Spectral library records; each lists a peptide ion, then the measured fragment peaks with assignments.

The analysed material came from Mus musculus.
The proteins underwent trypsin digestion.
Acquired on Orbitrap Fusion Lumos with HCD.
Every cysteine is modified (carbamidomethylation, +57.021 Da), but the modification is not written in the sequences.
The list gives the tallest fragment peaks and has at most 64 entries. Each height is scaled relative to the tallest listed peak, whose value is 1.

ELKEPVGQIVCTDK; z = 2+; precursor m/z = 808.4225
> 136.076 0.081,
> 143.082 0.082,
> 147.113 0.194 [y1],
> 171.077 0.116,
> 175.119 0.205,
> 187.071 0.098,
> 195.113 0.084,
> 197.129 0.091,
> 199.071 0.125,
> 200.139 0.094,
> 213.087 0.101,
> 215.139 0.150 [a2],
> 226.119 0.178,
> 226.155 0.164,
> 227.103 0.081,
> 240.135 0.257,
> 244.167 0.154,
> 258.110 0.090,
> 258.146 0.121,
> 285.120 0.264,
> 286.142 0.084,
> 295.105 0.123,
> 307.145 0.290,
> 353.220 0.100 [b3-H2O],
> 371.234 0.094 [b3],
> 382.211 0.199 [internal-PVGQ],
> 418.177 0.095,
> 436.188 0.094,
> 464.248 0.104,
> 482.265 0.319 [b4-H2O],
> 495.295 0.129 [internal-PVGQI],
> 500.275 0.385 [b4],
> 523.221 0.274 [y4],
> 551.218 0.213,
> 558.789 0.093 [y10 2+],
> 622.291 0.177 [y5],
> 664.301 0.179,
> 678.294 0.114,
> 701.397 0.094,
> 735.373 0.143 [y6],
> 758.898 0.122,
> 759.399 0.206,
> 763.370 0.086,
> 799.415 0.185 [precursor-H2O 2+],
> 843.419 0.095,
> 856.892 0.128,
> 883.420 0.085,
> 920.455 0.283 [y8],
> 921.447 0.081,
> 949.469 0.178,
> 958.457 0.082,
> 1019.526 0.094 [y9],
> 1063.510 0.090,
> 1064.505 0.170,
> 1116.579 1.000 [y10],
> 1142.501 0.120,
> 1143.497 0.125,
> 1158.643 0.089,
> 1201.572 0.138,
> 1227.599 0.091,
> 1245.623 0.183 [y11],
> 1258.514 0.082,
> 1272.623 0.087,
> 1355.571 0.106
Estimated confidence: strong

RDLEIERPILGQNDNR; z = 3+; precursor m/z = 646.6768
> 158.092 0.072 [y1-NH3],
> 159.091 0.162,
> 167.081 0.086,
> 173.129 0.077,
> 175.119 0.372 [y1],
> 183.149 0.114,
> 187.143 0.104,
> 199.180 0.263 [internal-IL-CO],
> 201.123 0.089,
> 212.103 0.069,
> 213.086 0.096,
> 215.139 0.070,
> 226.119 0.064,
> 227.175 0.234 [internal-IL],
> 253.092 0.070,
> 267.109 0.102,
> 272.135 0.218 [b2],
> 272.171 0.104,
> 289.162 0.831 [y2],
> 456.749 0.177 [b7 2+],
> 478.218 0.092,
> 514.261 0.110 [b4],
> 522.924 0.077,
> 597.319 0.069,
> 601.330 0.200,
> 618.359 0.125 [b10 2+],
> 627.338 0.138 [b5],
> 628.324 0.138,
> 641.003 0.450 [precursor-NH3 3+],
> 650.286 0.076,
> 666.282 0.073,
> 687.381 0.083,
> 703.314 0.152 [y6],
> 710.901 0.077 [b12 2+],
> 713.363 0.066,
> 739.365 0.064 [b6-NH3],
> 747.848 0.097,
> 756.384 0.151 [b6],
> 767.320 0.064,
> 773.412 0.074,
> 774.407 0.118,
> 779.334 0.150,
> 789.439 0.145,
> 812.407 0.344,
> 816.402 0.150 [y7],
> 816.924 0.208 [b14-NH3 2+],
> 825.435 1.000 [b14 2+],
> 833.946 0.134 [y14 2+],
> 881.367 0.143,
> 882.431 0.068,
> 882.957 0.102 [y15-NH3 2+],
> 891.460 0.110 [y15 2+],
> 891.962 0.150 [y15 2+ iso1],
> 892.421 0.162,
> 895.464 0.121 [b7-NH3],
> 939.994 0.079,
> 940.489 0.118,
> 943.467 0.167,
> 952.409 0.310,
> 976.434 0.198,
> 1026.537 0.240 [y9],
> 1065.489 0.262,
> 1077.537 0.100,
> 1105.596 0.068 [b9-NH3]
Estimated confidence: very strong